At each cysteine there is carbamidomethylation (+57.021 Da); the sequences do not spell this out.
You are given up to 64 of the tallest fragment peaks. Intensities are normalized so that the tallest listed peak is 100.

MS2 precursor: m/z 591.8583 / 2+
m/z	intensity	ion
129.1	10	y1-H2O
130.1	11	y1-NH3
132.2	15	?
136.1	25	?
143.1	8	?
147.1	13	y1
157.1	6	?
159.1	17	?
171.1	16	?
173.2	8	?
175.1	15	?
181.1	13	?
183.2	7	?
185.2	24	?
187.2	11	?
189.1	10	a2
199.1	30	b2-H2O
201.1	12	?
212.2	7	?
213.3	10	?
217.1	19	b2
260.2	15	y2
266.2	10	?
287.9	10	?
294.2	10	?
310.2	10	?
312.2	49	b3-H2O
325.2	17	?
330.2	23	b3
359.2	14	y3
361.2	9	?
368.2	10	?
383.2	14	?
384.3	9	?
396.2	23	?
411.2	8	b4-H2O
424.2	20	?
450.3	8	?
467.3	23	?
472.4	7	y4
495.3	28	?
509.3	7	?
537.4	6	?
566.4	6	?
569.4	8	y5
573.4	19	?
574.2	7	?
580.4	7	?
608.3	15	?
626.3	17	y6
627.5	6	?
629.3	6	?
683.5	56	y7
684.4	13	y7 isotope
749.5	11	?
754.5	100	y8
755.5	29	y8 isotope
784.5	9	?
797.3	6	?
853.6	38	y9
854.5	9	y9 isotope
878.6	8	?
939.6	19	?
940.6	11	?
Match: ESLVAGGPLVLK
How sure: 99%
Mods: none
Formula: C54H95N13O16
Error: +0.1 ppm
Explained intensity: 47%
Bond coverage: 10 of 11
Precursor neutral mass: 1181.702 Da

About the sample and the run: Organism of origin: Mycolicibacterium smegmatis. Cleavage enzyme: trypsin. The spectra were recorded on Orbitrap Fusion. Fragment masses are of low resolution, good to about 0.5 m/z.